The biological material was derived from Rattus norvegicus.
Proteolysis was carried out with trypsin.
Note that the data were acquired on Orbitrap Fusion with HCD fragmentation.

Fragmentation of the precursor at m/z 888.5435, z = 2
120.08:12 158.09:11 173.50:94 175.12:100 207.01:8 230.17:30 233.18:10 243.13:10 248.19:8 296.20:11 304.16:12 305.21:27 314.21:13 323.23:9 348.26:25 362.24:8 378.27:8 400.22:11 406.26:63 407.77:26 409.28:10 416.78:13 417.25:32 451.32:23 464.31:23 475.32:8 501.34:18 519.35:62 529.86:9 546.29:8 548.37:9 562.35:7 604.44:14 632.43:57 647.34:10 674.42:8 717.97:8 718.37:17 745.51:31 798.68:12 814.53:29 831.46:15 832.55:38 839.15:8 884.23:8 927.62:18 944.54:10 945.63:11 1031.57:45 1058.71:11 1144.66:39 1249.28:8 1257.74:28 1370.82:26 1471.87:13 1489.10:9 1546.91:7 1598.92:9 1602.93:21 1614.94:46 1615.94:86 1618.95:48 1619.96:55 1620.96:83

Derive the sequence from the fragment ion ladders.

The precursor is at m/z 888.5435, its charge is 2+, and its neutral mass is 1775.072 Da.

y series (read from the C-terminus; start 19.018, water plus a proton):
y1 175.12: +156.10 = R
y2 304.16: +129.04 = E
y3 417.25: +113.09 = L/I
y4 546.29: +129.04 = E
y5 647.34: +101.05 = T
y6 718.37: +71.03 = A
y7 831.46: +113.09 = L/I
y8 944.54: +113.08 = L/I
y9 1031.57: +87.03 = S
y10 1144.66: +113.09 = L/I
y11 1257.74: +113.08 = L/I
y12 1370.82: +113.08 = L/I
From: last y ion; to: whole peptide (MH+); difference: 405.26 = T with the terminal +304.21

b ions read from the N-terminal end; the starting point is a proton (1.007):
b1 406.26: +405.25 = T with the terminal +304.21
b2 519.35: +113.09 = L/I
b3 632.43: +113.08 = L/I
b4 745.51: +113.08 = L/I
b5 832.55: +87.04 = S
b6 945.63: +113.08 = L/I
b7 1058.71: +113.08 = L/I

Peptide: (tmtpro)-TLLLSLLATEIER | calculated mass: 1775.073 Da. Telling L from I takes more than these masses.

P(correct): 99%
Interpreted peaks: y1 (175.12) | b1 (406.26) | b2 (519.35) | b3 (632.43) | y9 (1031.57) | y10 (1144.66) | b5 (832.55) | y3 (417.25) | b4 (745.51) | b5-H2O (814.53) | y11 (1257.74) | tag ion (305.21) | y12 (1370.82) | b6-H2O (927.62) | b2-H2O (501.34) | y6 (718.37) | y7 (831.46) | a3 (604.44) | int(LLS) (314.21) | y2 (304.16) | y1-NH3 (158.09) | b6 (945.63) | b7 (1058.71) | int(LLS-H2O) (296.20) | y3-NH3 (400.22) | int(EI) (243.13) | y5 (647.34) | y8 (944.54) | y4 (546.29) | a1 (378.27)